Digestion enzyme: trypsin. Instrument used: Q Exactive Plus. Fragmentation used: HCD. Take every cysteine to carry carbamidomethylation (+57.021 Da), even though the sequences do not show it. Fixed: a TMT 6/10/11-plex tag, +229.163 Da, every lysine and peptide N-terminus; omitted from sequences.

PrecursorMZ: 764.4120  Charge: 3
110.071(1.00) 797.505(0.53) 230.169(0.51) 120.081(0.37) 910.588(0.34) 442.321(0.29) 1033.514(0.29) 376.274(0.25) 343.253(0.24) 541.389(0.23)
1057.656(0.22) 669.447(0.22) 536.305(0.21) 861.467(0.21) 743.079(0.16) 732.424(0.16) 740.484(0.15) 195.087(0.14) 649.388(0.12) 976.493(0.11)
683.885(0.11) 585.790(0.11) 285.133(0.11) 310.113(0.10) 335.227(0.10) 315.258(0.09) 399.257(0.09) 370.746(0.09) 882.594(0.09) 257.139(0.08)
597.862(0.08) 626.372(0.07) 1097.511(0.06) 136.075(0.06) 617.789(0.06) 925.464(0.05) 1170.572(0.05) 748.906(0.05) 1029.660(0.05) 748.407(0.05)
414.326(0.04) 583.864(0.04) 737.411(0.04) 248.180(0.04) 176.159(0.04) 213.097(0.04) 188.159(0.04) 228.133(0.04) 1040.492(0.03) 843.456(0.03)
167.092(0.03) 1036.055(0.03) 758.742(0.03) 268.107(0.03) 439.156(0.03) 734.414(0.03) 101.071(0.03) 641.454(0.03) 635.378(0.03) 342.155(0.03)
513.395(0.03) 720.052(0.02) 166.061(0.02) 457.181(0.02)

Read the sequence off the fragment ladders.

The precursor has m/z 764.4120 and charge 3+, which gives a neutral mass of 2290.214 Da.

y ladder from the C-terminus, baseline water + proton = 19.018:
y1 376.274: +357.256 = K(+229.16)
y2 536.305: +160.031 = C(+57.02)
y3 649.388: +113.083 = L/I
y5 925.464: +276.076 = a gap that may be E + M(+15.99) (this step gives no order)
y6 1040.492: +115.028 = a mass that would fit D
y7 1097.511: +57.019 = G
Last y ion to MH+: 1193.71 = a gap (residues unknown)

Start at 1.007 (a proton) and follow the b series from the N-terminus:
b1 343.253: +342.246 = L/I with the terminal +229.16
b2 442.321: +99.068 = V
b3 541.389: +99.068 = V
b4 669.447: +128.058 = Q
b5 740.484: +71.037 = A
b6 797.505: +57.021 = G
b7 910.588: +113.083 = L/I
b8 1057.656: +147.068 = F

Given the precursor mass, the b ion at 1057.656 and the y ion at 1097.511 break bonds that are 137.06 apart: H

These steps get as far as LVVQAGLFHG<115.028><276.076>LCK, leaving the gaps open. Each L may be isoleucine.

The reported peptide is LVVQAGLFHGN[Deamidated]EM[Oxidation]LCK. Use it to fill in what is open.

115.028 Da is N[Deamidated], whose residues add up to 115.027.
276.076 Da is EM[Oxidation], whose residues add up to 276.078.
Calculated mass 2290.222 Da; observed 2290.214 Da.

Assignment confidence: 99%
Peaks accounted for:
110.071: Imm-H
797.505: b6
230.169: tag ion
120.081: Imm-F
910.588: b7
442.321: b2
1033.514: y7-CH4SO
376.274: y1
343.253: b1
541.389: b3
1057.656: b8
669.447: b4
536.305: y2
861.467: y5-CH4SO
743.079: precursor-CH4SO^3+
732.424: y4-CH4SO
740.484: b5
195.087: internal HG
649.388: y3
976.493: y6-CH4SO
683.885: b11^2+
585.790: y8-CH4SO^2+
285.133: internal FH
310.113: internal HGN[Deamidated]
315.258: a1
882.594: a7
257.139: internal FH-CO
597.862: b9^2+
626.372: b10^2+
1097.511: y7
617.789: y8^2+
925.464: y5
1170.572: y8-CH4SO
748.906: b12^2+ M+1
1029.660: a8
748.407: b12^2+
414.326: a2
228.133: internal VQ
1040.492: y6
167.092: internal HG-CO
758.742: precursor-NH3^3+
439.156: internal HGN[Deamidated]E
101.071: Imm-Q
641.454: a4
342.155: internal FHG
513.395: a3
457.181: internal FHGN[Deamidated]